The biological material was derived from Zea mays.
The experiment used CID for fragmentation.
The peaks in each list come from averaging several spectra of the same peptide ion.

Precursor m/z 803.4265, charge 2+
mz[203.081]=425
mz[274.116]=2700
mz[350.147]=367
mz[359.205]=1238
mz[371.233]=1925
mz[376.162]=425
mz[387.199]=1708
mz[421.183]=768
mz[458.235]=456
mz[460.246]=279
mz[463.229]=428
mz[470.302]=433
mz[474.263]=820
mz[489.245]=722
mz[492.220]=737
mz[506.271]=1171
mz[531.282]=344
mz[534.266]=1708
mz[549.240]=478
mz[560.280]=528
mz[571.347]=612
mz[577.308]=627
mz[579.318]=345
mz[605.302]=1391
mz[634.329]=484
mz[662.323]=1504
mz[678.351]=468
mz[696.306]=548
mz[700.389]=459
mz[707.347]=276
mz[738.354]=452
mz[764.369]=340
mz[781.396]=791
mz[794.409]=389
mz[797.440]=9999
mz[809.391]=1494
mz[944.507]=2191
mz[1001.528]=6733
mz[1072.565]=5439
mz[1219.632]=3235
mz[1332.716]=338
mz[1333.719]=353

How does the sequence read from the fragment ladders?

The precursor m/z of 803.4265 at charge 2+ translates to a neutral mass of 1604.838 Da.

y ladder from the C-terminus, baseline water + proton = 19.018:
y(n) 371.233: +352.215 = residues not identified by this step
y(n) 470.302: +99.069 = V
y(n) 571.347: +101.045 = T
y(n) 700.389: +129.042 = E
y(n) 797.440: +97.051 = P
y(n) 944.507: +147.067 = F
y(n) 1001.528: +57.021 = G
y(n) 1072.565: +71.037 = A
y(n) 1219.632: +147.067 = F
y(n) 1332.716: +113.084 = L/I
Last y ion to whole peptide (MH+): 273.13 = perhaps S + W (order unknown)

b-ion series, N-terminus onward, starting at 1.007 (a proton):
b2 203.081: +202.074 = perhaps A + M, or C + V, or D + S (order unknown)
b3 274.116: +71.035 = A
b4 387.199: +113.083 = L/I
b5 534.266: +147.067 = F
b6 605.302: +71.036 = A
b7 662.323: +57.021 = G
b8 809.391: +147.068 = F

These steps get as far as [202.074]ALFAGFPETV[352.215], leaving the gaps open. Each L may be isoleucine.

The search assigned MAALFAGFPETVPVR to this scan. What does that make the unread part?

202.074: MA, 202.078 by calculation
352.215: PVR, 352.222 by calculation
Peptide mass: 1604.838 Da (calculated).

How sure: confident
Explained peaks:
- 371.23: y3
- 470.30: y4
- 571.35: y5
- 700.39: y6
- 797.44: y7
- 944.51: y8
- 1001.53: y9
- 1072.57: y10
- 1219.63: y11
- 1332.72: y12
- 203.08: b2
- 274.12: b3
- 387.20: b4
- 534.27: b5
- 605.30: b6
- 662.32: b7
- 809.39: b8
- 359.21: a4
- 506.27: a5
- 577.31: a6
- 634.33: a7
- 781.40: a8
- 794.41: p-H2O(2+)
- 1333.72: y12 iso1